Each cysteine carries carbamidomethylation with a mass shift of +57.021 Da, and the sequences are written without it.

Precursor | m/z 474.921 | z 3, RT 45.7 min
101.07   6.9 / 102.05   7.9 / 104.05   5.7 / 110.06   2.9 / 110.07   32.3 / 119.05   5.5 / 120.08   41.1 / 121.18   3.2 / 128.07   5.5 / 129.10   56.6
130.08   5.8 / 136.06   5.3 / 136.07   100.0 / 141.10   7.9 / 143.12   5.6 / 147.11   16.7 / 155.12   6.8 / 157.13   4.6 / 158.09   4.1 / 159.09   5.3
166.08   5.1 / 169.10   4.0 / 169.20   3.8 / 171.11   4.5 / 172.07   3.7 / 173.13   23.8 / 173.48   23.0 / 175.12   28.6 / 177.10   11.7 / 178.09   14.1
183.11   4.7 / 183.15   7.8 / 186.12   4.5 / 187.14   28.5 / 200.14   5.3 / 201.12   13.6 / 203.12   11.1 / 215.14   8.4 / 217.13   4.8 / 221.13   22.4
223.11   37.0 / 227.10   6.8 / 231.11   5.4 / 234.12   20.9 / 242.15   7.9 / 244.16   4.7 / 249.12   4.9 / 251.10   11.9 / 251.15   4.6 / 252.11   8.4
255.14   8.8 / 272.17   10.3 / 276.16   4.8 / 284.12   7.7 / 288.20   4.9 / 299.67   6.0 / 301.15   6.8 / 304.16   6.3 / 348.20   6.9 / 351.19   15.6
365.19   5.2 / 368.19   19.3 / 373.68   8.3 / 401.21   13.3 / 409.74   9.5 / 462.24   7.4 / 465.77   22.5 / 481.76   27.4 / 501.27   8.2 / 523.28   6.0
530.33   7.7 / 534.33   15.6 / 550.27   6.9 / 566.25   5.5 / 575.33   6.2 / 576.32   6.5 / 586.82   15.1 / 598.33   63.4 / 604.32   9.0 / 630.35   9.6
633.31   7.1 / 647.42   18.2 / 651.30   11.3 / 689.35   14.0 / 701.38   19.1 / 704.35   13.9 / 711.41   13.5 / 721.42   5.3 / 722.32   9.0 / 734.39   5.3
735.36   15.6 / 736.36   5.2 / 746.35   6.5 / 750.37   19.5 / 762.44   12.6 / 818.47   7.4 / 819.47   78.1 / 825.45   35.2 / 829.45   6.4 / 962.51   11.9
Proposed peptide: YSPLHNLPQTPR (almost certain)
Modifications: none
Calculated mass: 1421.7415 Da
Bonds covered: 8 of 11
Neutral mass: 1421.741 Da
Order not fixed by the main ion series: Y1-S2, P3-L4, Q9-T10
Peak assignments:
y1	175.12
y2	272.17
y4	501.27
y5	598.33
y5 2+	299.67
y6	711.41
y7	825.45
y8	962.51
y8 2+	481.76
y10 2+	586.82
b2	251.10
y1-NH3	158.09
y2-NH3	255.14
a2	223.11
internal PLH	348.20
internal LHN	365.19
internal PLHN	462.24
internal PLHNL	575.33
immonium Q	101.07
immonium H	110.07
immonium Y	136.07
Apparently also in the isolation window: KGDIFLVR, 2+, precursor 474.29. Ions: b2 186.12, b3 301.15, y4 534.33, y5 647.42, y6 762.44, y7 819.47

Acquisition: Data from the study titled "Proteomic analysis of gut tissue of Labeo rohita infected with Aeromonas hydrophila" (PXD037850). Derived from Labeo rohita. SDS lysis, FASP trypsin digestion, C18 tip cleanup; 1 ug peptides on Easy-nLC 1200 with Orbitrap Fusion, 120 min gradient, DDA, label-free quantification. Recorded for this sample: material: intestine tissue; treatment: vehicle (PBS injection); time: 48 hours post infection. Digestion was done with trypsin. Acquisition details: instrument Orbitrap Fusion, fragmentation HCD.